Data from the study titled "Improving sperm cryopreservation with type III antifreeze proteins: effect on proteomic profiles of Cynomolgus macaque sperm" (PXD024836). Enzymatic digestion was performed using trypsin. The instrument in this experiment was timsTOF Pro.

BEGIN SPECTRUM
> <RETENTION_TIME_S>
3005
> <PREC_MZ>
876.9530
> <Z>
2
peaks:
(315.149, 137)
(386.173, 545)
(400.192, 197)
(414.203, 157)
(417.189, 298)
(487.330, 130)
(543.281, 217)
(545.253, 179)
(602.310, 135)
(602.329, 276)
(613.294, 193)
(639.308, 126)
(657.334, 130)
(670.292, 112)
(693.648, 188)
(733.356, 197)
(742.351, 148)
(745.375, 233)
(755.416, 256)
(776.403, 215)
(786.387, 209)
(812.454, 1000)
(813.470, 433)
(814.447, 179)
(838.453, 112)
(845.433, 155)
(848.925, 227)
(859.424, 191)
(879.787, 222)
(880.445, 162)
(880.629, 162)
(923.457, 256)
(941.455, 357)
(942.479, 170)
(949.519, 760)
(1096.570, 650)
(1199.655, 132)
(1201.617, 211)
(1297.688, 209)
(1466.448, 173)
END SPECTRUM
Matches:
1. GWAAAVTFHPLAGGELR [probable, 90%]
PTMs: none
Theoretical neutral mass: 1751.9107 Da
Intensity explained: 42%
Cleavages seen: 7 of 16
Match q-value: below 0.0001
Neutral mass: 1751.891 Da
Stretches of unproven order: G1-W2, A4-T7, P10-L11, A12-E15, L16-R17
Explained peaks: 315.149 -> b3+, 602.329 -> y6+, 657.334 -> b7+, 733.356 -> b15++, 755.416 -> y15++, 786.387 -> b8-H2O+, 812.454 -> y8+, 923.457 -> b9-H2O+, 941.455 -> b9+, 949.519 -> y9+, 1096.570 -> y10+